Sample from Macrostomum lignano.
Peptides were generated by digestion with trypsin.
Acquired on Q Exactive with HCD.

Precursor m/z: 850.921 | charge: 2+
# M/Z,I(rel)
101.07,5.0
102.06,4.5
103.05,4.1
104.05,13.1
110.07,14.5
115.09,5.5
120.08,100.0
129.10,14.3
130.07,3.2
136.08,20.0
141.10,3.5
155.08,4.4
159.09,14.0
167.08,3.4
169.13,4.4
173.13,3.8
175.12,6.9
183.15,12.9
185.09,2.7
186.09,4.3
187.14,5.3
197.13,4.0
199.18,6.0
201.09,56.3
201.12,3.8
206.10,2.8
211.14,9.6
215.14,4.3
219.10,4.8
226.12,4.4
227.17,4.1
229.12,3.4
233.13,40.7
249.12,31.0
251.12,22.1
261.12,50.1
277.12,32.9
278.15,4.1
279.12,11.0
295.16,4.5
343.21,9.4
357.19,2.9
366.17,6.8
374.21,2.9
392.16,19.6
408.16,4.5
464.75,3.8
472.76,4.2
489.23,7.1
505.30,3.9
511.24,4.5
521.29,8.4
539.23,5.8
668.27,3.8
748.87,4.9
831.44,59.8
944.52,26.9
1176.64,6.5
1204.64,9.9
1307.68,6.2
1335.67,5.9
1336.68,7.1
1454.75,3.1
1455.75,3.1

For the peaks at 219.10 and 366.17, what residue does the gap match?
The gap equals 147.07 and corresponds to phenylalanine (F), which has a residue mass of 147.07.

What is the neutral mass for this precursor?
In daltons, 1699.827, from (m/z − 1.00728) × 2.

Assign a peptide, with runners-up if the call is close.
VSRPLYDIPYMFEA (secure, 99%)

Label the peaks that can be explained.
- immonium F, 120.08
- b7, 831.44
- y2-H2O, 201.09
- internal PY, 261.12
- internal PY-CO, 233.13
- internal FE, 277.12
- internal FE-CO, 249.12
- b8, 944.52
- internal MF-CO, 251.12
- immonium Y, 136.08
- internal PYM, 392.16
- immonium M, 104.05
- internal PL-CO, 183.15
- internal MF, 279.12
- b10, 1204.64
- internal PL, 211.14
- b3, 343.21
- b9++, 521.29
- internal PLYD, 489.23
- b11 iso1, 1336.68
- y3, 366.17
- a10, 1176.64
- a11, 1307.68
- b11, 1335.67
- internal PYMF, 539.23
- y12-H2O++, 748.87
- y2, 219.10
- internal MFE, 408.16
- immonium E, 102.06
- b8++, 472.76
- internal DI-CO, 201.12
- internal PYMFE, 668.27
- internal DI, 229.12
- internal PLY, 374.21

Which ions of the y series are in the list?
y2 and y3.

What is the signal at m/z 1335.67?
m/z: 1335.67 | Ion: b11 | Description: the first 11 residues (VSRPLYDIPYM), charge 1+

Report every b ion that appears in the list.
b3, b7, b8, b9, b10 and b11.

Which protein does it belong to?
TNase-like domain-containing protein (BOX15_Mlig010255g1, A0A267EPY9), residues 433 to 446; it is shared, with other genes numbering 5.